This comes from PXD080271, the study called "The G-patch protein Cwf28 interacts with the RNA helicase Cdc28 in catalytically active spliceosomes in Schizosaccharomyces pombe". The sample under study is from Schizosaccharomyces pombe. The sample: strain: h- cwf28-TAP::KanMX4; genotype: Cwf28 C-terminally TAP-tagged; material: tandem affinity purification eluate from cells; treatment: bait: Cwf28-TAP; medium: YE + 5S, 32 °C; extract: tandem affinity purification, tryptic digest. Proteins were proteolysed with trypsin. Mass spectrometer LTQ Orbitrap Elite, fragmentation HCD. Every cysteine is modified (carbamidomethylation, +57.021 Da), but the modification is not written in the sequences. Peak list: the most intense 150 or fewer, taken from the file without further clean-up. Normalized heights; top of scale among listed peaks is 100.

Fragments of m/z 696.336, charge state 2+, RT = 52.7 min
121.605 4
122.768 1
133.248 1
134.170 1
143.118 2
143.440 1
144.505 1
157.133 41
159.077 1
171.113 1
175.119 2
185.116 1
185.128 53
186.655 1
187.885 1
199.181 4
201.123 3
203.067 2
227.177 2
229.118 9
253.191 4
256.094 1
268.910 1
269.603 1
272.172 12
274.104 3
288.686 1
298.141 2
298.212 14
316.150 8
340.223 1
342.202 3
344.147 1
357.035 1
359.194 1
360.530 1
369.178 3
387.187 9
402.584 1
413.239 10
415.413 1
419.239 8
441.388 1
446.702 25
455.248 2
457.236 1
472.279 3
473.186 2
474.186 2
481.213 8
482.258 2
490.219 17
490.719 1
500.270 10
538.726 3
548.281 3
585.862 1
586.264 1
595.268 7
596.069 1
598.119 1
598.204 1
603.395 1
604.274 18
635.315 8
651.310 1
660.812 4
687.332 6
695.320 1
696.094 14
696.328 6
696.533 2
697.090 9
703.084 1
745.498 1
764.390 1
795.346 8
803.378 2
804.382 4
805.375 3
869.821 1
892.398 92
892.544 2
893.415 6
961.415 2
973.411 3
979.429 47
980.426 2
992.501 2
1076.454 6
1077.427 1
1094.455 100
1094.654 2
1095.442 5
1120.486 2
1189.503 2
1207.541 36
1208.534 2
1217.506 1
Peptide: ALIDSPCSEFPR
Chance of being right: 99%
Next best: none found
Mods: only the fixed ones; Molecular formula: C60H94N16O20S; Theoretical neutral mass: 1390.6551 Da; Explained intensity: 82%; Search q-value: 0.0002; Species: Schizosaccharomyces pombe; Precursor neutral mass: 1390.657 Da; Residues the ladder does not order: none
Assigned peaks: a2 157.133, y1 175.119, b2 185.128, internal LI-CO 199.181, internal ID-CO 201.123, internal DS 203.067, internal LI 227.177, internal ID 229.118, y2 272.172, internal IDS-H2O 298.141, b3 298.212, internal IDS 316.150, internal LID 342.202, b4 413.239, y3 419.239, y7++ 446.702, a5 472.279, y8-H2O++ 481.213, b5-H2O 482.258, y8++ 490.219, y8++ isotope 490.719, b5 500.270, y9-H2O++ 538.726, y4 548.281, y10-H2O++ 595.268, y10++ 604.274, y5 635.315, y11++ 660.812, p-H2O++ 687.332, y6 795.346, y7 892.398, y8-H2O 961.415, y8 979.429, y8 isotope 980.426, y9-H2O 1076.454, y9-NH3 1077.427, y9 1094.455, y10 1207.541, y10 isotope 1208.534